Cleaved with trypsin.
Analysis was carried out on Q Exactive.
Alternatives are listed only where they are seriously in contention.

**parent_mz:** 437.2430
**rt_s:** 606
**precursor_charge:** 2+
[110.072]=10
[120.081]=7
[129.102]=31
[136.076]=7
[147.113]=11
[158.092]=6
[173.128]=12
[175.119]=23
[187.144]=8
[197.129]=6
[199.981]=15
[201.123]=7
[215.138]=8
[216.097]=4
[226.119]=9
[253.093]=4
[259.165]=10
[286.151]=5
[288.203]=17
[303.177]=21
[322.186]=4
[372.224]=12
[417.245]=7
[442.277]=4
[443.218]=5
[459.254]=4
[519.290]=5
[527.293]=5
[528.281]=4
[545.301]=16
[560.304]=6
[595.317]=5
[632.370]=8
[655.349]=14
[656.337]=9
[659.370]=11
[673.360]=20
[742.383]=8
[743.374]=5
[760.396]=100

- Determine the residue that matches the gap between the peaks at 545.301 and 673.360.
  A gap of 128.059 fits glutamine (Q), residue mass 128.059.

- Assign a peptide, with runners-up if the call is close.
  ISQQELR
Estimated probability: 99%

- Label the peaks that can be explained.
  175.119 -> y1, 288.203 -> y2, 417.245 -> y3, 545.301 -> y4, 673.360 -> y5, 760.396 -> y6, 201.123 -> b2, 158.092 -> y1-NH3, 527.293 -> y4-H2O, 528.281 -> y4-NH3, 655.349 -> y5-H2O, 656.337 -> y5-NH3, 742.383 -> y6-H2O, 743.374 -> y6-NH3, 173.128 -> a2, 216.097 -> internal-SQ

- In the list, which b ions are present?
  b2.

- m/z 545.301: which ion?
  The identity of the m/z 545.301 peak is y4: the last 4 residues (QELR), charge 1+.